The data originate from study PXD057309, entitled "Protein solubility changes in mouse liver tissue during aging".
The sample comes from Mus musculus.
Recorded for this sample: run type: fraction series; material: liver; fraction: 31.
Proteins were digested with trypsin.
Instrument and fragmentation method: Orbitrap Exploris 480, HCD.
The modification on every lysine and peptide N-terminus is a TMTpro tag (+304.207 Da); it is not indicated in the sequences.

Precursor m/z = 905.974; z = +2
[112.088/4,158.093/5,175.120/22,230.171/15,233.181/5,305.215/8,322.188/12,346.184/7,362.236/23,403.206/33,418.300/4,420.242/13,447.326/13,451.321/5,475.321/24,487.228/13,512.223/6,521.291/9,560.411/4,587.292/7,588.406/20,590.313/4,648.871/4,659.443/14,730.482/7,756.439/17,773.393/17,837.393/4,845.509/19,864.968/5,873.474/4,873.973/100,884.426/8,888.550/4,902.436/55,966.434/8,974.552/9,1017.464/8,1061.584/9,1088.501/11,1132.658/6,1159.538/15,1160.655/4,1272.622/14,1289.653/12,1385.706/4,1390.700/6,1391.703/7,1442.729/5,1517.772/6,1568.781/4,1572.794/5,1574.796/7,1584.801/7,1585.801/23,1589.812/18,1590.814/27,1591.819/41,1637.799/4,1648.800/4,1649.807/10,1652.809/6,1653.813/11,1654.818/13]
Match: GILAADESVGTM(ox)GNR 98%
Modifications: oxidation on M12
Chemical formula: C68[13C]7H128N20[15N]2O27S
Share of listed intensity explained: 54%
Backbone bonds with an ion: 11 of 14
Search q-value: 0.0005
Protein: Fructose-bisphosphate aldolase B (Aldob, Q91Y97)
Species: Mus musculus
Ion assignments:
175.120,y1
346.184,y3
837.393,y8
966.434,y9
362.236,b1
475.321,b2
588.406,b3
659.443,b4
730.482,b5
845.509,b6
974.552,b7
1061.584,b8
1160.655,b9
158.093,y1-NH3
587.292,y6-CH4SO
773.393,y8-CH4SO
902.436,y9-CH4SO
1017.464,y10-CH4SO
1088.501,y11-CH4SO
1159.538,y12-CH4SO
1272.622,y13-CH4SO
1385.706,y14-CH4SO
447.326,a2
560.411,a3
1132.658,a9
873.973,p-CH4SO++
112.088,immonium R-NH3
305.215,intact tag